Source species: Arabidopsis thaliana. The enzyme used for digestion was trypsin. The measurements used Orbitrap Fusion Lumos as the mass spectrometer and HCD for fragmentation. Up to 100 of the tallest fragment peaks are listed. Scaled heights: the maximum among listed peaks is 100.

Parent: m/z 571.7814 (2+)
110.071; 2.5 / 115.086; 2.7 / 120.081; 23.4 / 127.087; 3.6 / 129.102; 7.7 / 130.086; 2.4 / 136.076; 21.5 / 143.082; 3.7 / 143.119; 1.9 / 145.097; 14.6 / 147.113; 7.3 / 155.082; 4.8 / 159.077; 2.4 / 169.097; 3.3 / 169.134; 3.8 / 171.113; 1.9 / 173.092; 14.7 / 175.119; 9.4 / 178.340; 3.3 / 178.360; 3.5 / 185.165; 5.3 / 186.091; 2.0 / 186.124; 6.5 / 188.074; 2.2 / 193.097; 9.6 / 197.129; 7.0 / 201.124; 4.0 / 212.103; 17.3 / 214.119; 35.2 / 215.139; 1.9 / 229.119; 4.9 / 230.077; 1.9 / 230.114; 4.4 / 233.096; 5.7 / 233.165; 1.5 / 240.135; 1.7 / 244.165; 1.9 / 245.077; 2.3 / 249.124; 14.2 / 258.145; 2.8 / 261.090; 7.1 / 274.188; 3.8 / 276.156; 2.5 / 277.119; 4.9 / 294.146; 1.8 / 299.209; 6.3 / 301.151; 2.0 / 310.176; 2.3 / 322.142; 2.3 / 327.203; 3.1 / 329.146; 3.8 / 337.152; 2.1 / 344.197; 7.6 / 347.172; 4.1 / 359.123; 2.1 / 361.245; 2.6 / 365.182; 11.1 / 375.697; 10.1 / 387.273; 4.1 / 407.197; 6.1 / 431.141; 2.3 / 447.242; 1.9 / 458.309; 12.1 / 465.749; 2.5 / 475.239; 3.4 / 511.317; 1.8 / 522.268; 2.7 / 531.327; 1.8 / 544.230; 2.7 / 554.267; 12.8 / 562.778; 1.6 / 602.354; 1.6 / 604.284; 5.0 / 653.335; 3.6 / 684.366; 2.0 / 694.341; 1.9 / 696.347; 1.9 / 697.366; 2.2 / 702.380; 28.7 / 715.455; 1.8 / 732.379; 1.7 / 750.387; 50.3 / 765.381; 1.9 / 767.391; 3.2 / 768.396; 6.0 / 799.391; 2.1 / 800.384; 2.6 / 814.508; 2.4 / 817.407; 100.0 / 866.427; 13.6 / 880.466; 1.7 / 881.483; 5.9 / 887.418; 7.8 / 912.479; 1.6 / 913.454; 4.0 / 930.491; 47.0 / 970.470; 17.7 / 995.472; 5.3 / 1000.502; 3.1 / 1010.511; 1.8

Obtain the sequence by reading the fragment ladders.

The precursor at m/z 571.7814, charge 2+, has a neutral mass of 1141.548 Da.

y ions in order from the C-terminus, measured from water plus a proton (19.018):
y1 147.113: +128.095 = K
y2 276.156: +129.043 = E
y3 407.197: +131.041 = M
y4 554.267: +147.070 = F
y5 653.335: +99.068 = V
y6 750.387: +97.052 = P
y7 913.454: +163.067 = Y
y8 970.470: +57.016 = G
Step from the final y ion to the whole peptide (MH+): 172.09 = tentatively A + T, order unknown

From a start of one proton (1.007), the b ions read from the N-terminal end:
b2 173.092: +172.085 = tentatively A + T, order unknown
b3 230.114: +57.022 = G

Partial sequence: [gap 172.085]GYPVFMEK.

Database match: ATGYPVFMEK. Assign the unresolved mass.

AT accounts for the 172.085 gap (calc. 172.085).
Its calculated mass is 1141.548 Da, and the precursor gives 1141.548.

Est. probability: 99%
Labelled peaks:
- 750.39: y6
- 120.08: immonium F
- 136.08: immonium Y
- 970.47: y8
- 212.10: b3-H2O
- 173.09: b2
- 145.10: a2
- 554.27: y4
- 375.70: y6^2
- 129.10: y1-H2O
- 344.20: int PVF
- 147.11: y1
- 407.20: y3
- 604.28: int PVFME
- 155.08: b2-H2O
- 230.11: b3
- 913.45: y7
- 653.34: y5
- 475.24: int PVFM
- 258.15: y2-H2O
- 276.16: y2
- 130.09: y1-NH3
- 322.14: int TGY
- 732.38: y6-H2O
- 562.78: precursor-H2O^2
Probably co-isolated: GGVIDEDALVR, 2+, precursor 572.30. Ions: y1 175.12, b3 214.12, y2 274.19, b4 327.20, y3 387.27, y4 458.31, y6 702.38, y7 817.41, y8 930.49